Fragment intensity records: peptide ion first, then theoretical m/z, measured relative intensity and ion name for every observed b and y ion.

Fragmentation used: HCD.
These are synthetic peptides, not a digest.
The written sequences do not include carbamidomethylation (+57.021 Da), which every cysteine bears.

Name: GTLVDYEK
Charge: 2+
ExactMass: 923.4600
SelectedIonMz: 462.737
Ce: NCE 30
mzs: [147.113, 159.076, 272.160, 276.155, 383.703, 439.219, 554.246, 653.314, 766.398]
intensities: [15, 23, 4, 14, 7, 33, 82, 100, 71]
label: ["y1", "b2", "b3", "y2", "y6++", "y3", "y4", "y5", "y6"]

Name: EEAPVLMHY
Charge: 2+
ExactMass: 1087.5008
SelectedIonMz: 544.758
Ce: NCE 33
mzs: [182.081, 259.092, 319.140, 330.130, 380.197, 415.715, 450.181, 480.236, 563.265, 662.333, 759.386, 830.423]
intensities: [16, 41, 93, 4, 100, 5, 35, 4, 55, 33, 64, 18]
label: ["y1", "b2", "y2", "b3", "y6++", "y7++", "y3", "y8++", "y4", "y5", "y6", "y7"]

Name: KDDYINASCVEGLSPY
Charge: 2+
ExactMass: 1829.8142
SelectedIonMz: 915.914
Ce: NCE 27
mzs: [182.081, 244.129, 279.134, 366.166, 522.219, 635.304, 665.314, 733.335, 749.346, 820.384, 907.416, 1295.557, 1352.579, 1465.663, 1552.695]
intensities: [4, 1, 100, 24, 1, 4, 1, 1, 2, 3, 5, 1, 1, 2, 3]
label: ["y1", "b2", "y2", "y3", "b4", "b5", "y6", "b13++", "b6", "b7", "b8", "b11", "b12", "b13", "b14"]

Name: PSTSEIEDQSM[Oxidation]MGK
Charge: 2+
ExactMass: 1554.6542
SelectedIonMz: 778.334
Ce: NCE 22
mzs: [185.092, 204.134, 502.214, 569.242, 615.298, 686.292, 697.301, 812.328, 859.368, 941.370, 1054.454, 1183.497, 1270.529, 1371.577, 1458.609]
intensities: [18, 21, 85, 19, 50, 52, 55, 53, 58, 100, 62, 28, 28, 25, 16]
label: ["b2", "y2", "b5", "y5", "b6", "y12++", "y6", "y7", "b8", "y8", "y9", "y10", "y11", "y12", "y13"]

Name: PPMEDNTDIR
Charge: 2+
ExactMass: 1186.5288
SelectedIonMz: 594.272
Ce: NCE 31
mzs: [175.119, 195.113, 288.203, 326.153, 455.196, 545.745, 570.223, 618.321, 733.348, 862.390, 900.340, 993.431, 1090.483]
intensities: [9, 2, 100, 2, 4, 40, 6, 7, 8, 19, 59, 19, 27]
label: ["y1", "b2", "y2", "b3", "b4", "y9++", "b5", "y5", "y6", "y7", "b8", "y8", "y9"]

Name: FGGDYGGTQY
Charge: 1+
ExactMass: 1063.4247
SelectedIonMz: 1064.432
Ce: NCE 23
mzs: [310.140, 377.146, 411.187, 468.209, 525.230, 540.209, 597.230, 654.252, 688.294, 755.299, 803.321, 860.342, 883.358, 917.364]
intensities: [9, 6, 7, 5, 34, 18, 24, 26, 35, 59, 6, 17, 100, 7]
label: ["y2", "b4", "y3", "y4", "y5", "b5", "b6", "b7", "y6", "b8", "y7", "y8", "b9", "y9"]